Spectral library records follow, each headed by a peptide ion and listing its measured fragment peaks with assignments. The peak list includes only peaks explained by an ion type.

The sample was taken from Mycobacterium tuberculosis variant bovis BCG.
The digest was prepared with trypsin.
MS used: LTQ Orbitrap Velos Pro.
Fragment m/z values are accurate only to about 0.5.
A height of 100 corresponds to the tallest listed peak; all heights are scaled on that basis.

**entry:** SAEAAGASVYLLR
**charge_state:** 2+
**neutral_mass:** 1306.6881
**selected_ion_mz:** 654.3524
#m/z | intensidad (%) | asignación
288.2 | 13 | b3 or y2
341.2 | 10 | b4-H2O
359.2 | 8 | b4
401.3 | 14 | y3
412.2 | 12 | b5-H2O
430.2 | 25 | b5
469.2 | 10 | b6-H2O
487.2 | 7 | b6
540.3 | 10 | b7-H2O
558.2 | 24 | b7
559.1 | 3 | b7 M+1
564.4 | 45 | y4
565.4 | 5 | y4 M+1
575.5 | 14 | y11²⁺
663.5 | 20 | y5
664.5 | 5 | y5 M+1
726.4 | 21 | b9-H2O
727.5 | 4 | b9-H2O M+1
744.4 | 8 | b9
750.5 | 52 | y6
751.5 | 12 | y6 M+1
821.5 | 24 | y7
822.6 | 7 | y7 M+1
860.6 | 4 | y8-H2O
878.6 | 100 | y8
879.7 | 36 | y8 M+1
889.4 | 5 | b10-H2O
907.3 | 10 | b10
908.4 | 3 | b10 M+1
949.6 | 32 | y9
950.6 | 9 | y9 M+1
1020.6 | 23 | y10 or b11
1115.7 | 4 | b12-H2O
1133.6 | 7 | b12
1134.6 | 3 | b12 M+1
How sure: confident, 99%

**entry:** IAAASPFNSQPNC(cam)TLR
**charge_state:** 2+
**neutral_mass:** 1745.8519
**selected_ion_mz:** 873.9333
#m/z | intensidad (%) | asignación
396.3 | 6 | b5-H2O
414.1 | 5 | b5
663.5 | 5 | y5
667.4 | 49 | y11²⁺
711.0 | 36 | y12²⁺
746.4 | 10 | y13²⁺
755.5 | 4 | b8-NH3
760.3 | 100 | y6
761.3 | 25 | y6 M+1
782.1 | 20 | y14²⁺
817.4 | 4 | y15²⁺
841.4 | 4 | b9-H2O
859.3 | 13 | b9
864.7 | 8 | p-H2O²⁺
888.3 | 18 | y7
889.4 | 5 | y7 M+1
969.4 | 15 | b10-H2O
970.4 | 15 | b10-NH3
975.5 | 24 | y8
976.4 | 6 | y8 M+1
987.4 | 26 | b10
988.5 | 10 | b10 M+1
1089.4 | 16 | y9
1090.4 | 7 | y9 M+1
1236.5 | 5 | y10
1333.6 | 73 | y11
1334.6 | 36 | y11 M+1
1420.7 | 14 | y12
1421.6 | 12 | y12 M+1
How sure: confident, 99%

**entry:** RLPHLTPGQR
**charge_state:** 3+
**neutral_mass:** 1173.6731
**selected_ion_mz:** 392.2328
#m/z | intensidad (%) | asignación
229.2 | 14 | y4²⁺
252.7 | 26 | b4²⁺
309.2 | 32 | b5²⁺
350.8 | 35 | b6-H2O²⁺
359.8 | 87 | b6²⁺
367.2 | 5 | b3
386.2 | 83 | p-H2O³⁺
457.2 | 100 | y4
458.3 | 18 | y4 M+1
504.3 | 46 | b4
558.3 | 34 | y5
559.3 | 8 | y5 M+1
671.4 | 8 | y6
718.5 | 4 | b6
How sure: confident, 99%

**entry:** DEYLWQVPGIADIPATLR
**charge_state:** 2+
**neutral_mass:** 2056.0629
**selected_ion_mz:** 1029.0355
#m/z | intensidad (%) | asignación
408.2 | 3 | b3
521.3 | 2 | b4
557.4 | 18 | y5
558.3 | 3 | y5 M+1
670.5 | 5 | y6
689.3 | 1 | b5-H2O
707.4 | 6 | b5
708.4 | 2 | b5 M+1
769.2 | 3 | y14²⁺
785.6 | 4 | y7
818.4 | 1 | b6-NH3
835.4 | 7 | b6
836.4 | 2 | b6 M+1
856.5 | 16 | y8
857.6 | 3 | y8 M+1
906.4 | 3 | a7
916.5 | 5 | b7-H2O
917.5 | 6 | b7-NH3
918.5 | 2 | b7-NH3 M+1
934.5 | 49 | b7
935.5 | 17 | b7 M+1
1123.7 | 100 | y11
1124.7 | 53 | y11 M+1
1184.6 | 2 | b10-NH3
1201.6 | 10 | b10
1202.7 | 7 | b10 M+1
1222.8 | 13 | y12
1223.8 | 7 | y12 M+1
1272.7 | 4 | b11
1273.7 | 1 | b11 M+1
1350.8 | 7 | y13
1351.8 | 4 | y13 M+1
1500.8 | 12 | b13
1501.8 | 9 | b13 M+1
1536.9 | 3 | y14
How sure: confident, 99%

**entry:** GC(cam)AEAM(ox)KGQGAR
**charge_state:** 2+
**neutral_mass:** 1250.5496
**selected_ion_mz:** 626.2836
#m/z | intensidad (%) | asignación
488.3 | 54 | y5
518.0 | 100 | y10²⁺
617.5 | 100 | p-H2O²⁺
763.5 | 20 | y7
834.4 | 29 | y8
835.5 | 8 | y8 M+1
963.5 | 12 | y9
1034.6 | 12 | y10
1035.5 | 6 | y10 M+1
1077.5 | 13 | b11
How sure: confident, 99%